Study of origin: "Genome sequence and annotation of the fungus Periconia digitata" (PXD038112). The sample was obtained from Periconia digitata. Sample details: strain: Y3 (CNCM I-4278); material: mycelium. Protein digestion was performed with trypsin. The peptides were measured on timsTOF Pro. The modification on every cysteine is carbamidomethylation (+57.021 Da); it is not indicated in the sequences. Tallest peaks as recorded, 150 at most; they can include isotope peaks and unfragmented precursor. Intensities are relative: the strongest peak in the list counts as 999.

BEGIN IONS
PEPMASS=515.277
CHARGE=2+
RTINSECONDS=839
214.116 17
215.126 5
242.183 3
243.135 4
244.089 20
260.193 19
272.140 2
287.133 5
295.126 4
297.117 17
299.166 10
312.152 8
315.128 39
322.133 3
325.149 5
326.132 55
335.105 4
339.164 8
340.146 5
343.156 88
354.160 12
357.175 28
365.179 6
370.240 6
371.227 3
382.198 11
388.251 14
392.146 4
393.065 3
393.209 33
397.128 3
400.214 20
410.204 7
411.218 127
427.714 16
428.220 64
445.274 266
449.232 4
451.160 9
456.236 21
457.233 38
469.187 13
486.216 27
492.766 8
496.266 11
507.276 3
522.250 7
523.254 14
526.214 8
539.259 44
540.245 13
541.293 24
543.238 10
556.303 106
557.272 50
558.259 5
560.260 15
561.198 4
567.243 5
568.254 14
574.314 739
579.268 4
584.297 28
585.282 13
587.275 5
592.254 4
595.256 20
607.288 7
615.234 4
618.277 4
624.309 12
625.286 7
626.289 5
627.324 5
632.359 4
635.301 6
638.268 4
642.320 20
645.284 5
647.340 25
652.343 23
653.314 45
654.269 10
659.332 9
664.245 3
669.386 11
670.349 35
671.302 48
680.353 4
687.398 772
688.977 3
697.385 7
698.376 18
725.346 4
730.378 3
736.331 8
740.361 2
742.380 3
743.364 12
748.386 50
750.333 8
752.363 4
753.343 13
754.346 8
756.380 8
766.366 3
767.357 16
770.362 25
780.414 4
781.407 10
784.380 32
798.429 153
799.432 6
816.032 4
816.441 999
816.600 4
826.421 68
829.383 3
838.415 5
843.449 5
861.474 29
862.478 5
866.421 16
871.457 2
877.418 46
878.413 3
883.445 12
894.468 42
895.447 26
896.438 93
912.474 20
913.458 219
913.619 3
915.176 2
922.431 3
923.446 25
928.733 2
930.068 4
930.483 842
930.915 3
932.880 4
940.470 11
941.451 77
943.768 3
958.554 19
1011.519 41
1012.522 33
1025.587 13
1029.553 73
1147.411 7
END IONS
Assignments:
y7 816.441
y8 930.483
y6 687.398
y5 574.314
y4 445.274
y8-NH3 913.458
y7-H2O 798.429
y5-H2O 556.303
b3 343.156
precursor 1029.553
b3-NH3 326.132
internal EGQ 315.128
y8-NH3²⁺ 457.233
internal NEL 357.175
internal NELE 486.216
b7 770.362
b4 456.236
internal NE 244.089
y7-NH3²⁺ 400.214
y8-H2O 912.474
y2 260.193
b2 214.116
internal EGQ-H2O 297.117
b8-NH3 866.421
b5-NH3 568.254
y3 388.251
b5 585.282
b7-NH3 753.343
b8 883.445
y6-H2O 669.386
internal NEL-H2O 339.164
b7-NH3+i 754.346
y3-H2O 370.240
y7-H2O+i 799.432
b3-H2O 325.149
y3-NH3 371.227
y2-H2O 242.183
Proposed sequence: VNELEGQIK
Est. probability: 99%
Mods: none
Matched intensity: 74%
Bonds covered: 8 of 8
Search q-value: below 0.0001
Source protein: Uncharacterized protein (PDIGIT_LOCUS7175, A0A9W4UFV2)
Location: 888-896
Protein's organism: Periconia digitata
Observed mass: 1028.539 Da
Residues whose order the peaks leave open: none